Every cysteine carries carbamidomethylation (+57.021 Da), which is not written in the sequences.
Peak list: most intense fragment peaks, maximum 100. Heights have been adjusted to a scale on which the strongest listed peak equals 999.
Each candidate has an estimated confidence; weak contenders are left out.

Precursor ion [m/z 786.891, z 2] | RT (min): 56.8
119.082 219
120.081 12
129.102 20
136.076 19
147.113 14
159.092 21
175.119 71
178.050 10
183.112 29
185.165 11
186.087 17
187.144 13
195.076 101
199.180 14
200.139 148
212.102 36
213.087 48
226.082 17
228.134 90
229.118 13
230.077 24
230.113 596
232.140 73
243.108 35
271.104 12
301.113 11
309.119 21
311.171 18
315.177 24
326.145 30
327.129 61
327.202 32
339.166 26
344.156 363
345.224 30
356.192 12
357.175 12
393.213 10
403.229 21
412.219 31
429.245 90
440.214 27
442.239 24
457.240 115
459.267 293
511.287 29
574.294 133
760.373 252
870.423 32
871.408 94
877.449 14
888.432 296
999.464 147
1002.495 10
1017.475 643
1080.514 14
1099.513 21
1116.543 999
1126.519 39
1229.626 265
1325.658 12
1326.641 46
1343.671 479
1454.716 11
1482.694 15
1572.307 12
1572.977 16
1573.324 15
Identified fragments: 175.119 y1; 232.140 y2; 345.224 y3; 459.267 y4; 574.294 y5; 760.373 y6; 888.432 y7; 1017.475 y8; 1116.543 y9; 1229.626 y10; 1343.671 y11; 230.113 b2; 344.156 b3; 457.240 b4; 442.239 y4-NH3; 870.423 y7-H2O; 871.408 y7-NH3; 999.464 y8-H2O; 1099.513 y9-NH3; 1325.658 y11-H2O; 1326.641 y11-NH3; 212.102 b2-H2O; 213.087 b2-NH3; 326.145 b3-H2O; 327.129 b3-NH3; 440.214 b4-NH3; 429.245 a4; 200.139 int. NI-CO; 228.134 int. NI; 229.118 int. VE; 230.077 int. DN; 243.108 int. QN; 327.202 int. NIV; 339.166 int. VEQ-H2O; 356.192 int. QNI; 357.175 int. VEQ; 159.092 Imm-W
Best candidate: TQNIVEQWDNLGR
Confidence in the match: firm
PTMs: none
Intensity explained: 87%
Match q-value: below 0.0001
Protein match: Putative alpha-actinin (A0A3Q0KE94)
Residues: 481-493
Taxon: Schistosoma mansoni

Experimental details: The sample comes from Schistosoma mansoni. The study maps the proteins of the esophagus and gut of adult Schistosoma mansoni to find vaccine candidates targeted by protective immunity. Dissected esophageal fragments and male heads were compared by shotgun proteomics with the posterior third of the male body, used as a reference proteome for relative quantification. Conditions of this sample: material: esophageal fragment; time: adult, 45 days after mouse infection. For digestion, trypsin was used.